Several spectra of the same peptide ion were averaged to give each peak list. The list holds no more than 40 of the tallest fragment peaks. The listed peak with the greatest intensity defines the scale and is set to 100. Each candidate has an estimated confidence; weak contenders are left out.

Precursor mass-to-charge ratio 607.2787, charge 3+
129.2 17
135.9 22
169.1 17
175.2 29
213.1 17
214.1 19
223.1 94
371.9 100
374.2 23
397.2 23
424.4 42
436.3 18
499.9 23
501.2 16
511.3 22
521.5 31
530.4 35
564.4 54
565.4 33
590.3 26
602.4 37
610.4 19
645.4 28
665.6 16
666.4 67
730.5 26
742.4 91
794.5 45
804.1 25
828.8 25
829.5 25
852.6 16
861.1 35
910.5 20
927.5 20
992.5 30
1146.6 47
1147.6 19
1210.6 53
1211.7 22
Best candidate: VNC(cam)VHPGYVQTEM(ox)NR [99%]
Theoretical neutral mass: 1818.8141 Da
Intensity explained: 31%
Peak assignments: y1 = 175.2 | y3 = 436.3 | y5 = 666.4 | y6 = 794.5 | y10 = 1210.6 | y13++ = 804.1 | y14++ = 861.1 | b2 = 214.1 | b3 = 374.2 | b5 = 610.4 | b8 = 927.5 | y11-H2O++ = 665.6 | b8-NH3 = 910.5 | y10 13C = 1211.7

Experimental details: Organism of origin: Zea mays. Peptide fragmentation: HCD. Expect fragment mass errors of up to 0.5 m/z.